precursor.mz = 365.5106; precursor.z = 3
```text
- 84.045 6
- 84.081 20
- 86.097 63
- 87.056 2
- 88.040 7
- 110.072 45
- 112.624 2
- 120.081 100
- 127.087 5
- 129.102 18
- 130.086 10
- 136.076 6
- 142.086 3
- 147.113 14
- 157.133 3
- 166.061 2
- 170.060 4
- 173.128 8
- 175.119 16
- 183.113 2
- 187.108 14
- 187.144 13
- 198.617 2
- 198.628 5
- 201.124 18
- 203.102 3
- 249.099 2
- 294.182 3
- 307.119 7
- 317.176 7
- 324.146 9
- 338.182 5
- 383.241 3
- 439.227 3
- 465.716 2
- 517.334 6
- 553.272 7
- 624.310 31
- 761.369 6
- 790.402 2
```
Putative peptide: FWHANTYR (99%)
Chemical formula: C52H67N15O12; Theoretical neutral mass: 1093.5094 Da; Precursor error: +0.6 ppm; Share of listed intensity explained: 48%; Bonds covered: 6 of 7; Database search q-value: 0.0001; Protein's organism: Schistosoma mansoni; Neutral mass: 1093.510 Da
What each peak is: 87.056 = immonium N; 110.072 = immonium H; 120.081 = immonium F; 136.076 = immonium Y; 175.119 = y1; 324.146 = int. WH; 338.182 = y2; 439.227 = y3; 465.716 = y7-17^2+; 553.272 = y4; 624.310 = y5; 761.369 = y6

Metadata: The sample originates from Schistosoma mansoni. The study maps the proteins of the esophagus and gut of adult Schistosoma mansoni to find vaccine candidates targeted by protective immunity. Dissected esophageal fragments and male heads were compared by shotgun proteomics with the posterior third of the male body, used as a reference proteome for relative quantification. Conditions of this sample: material: esophageal fragment; time: adult, 45 days after mouse infection. Proteins were digested with trypsin.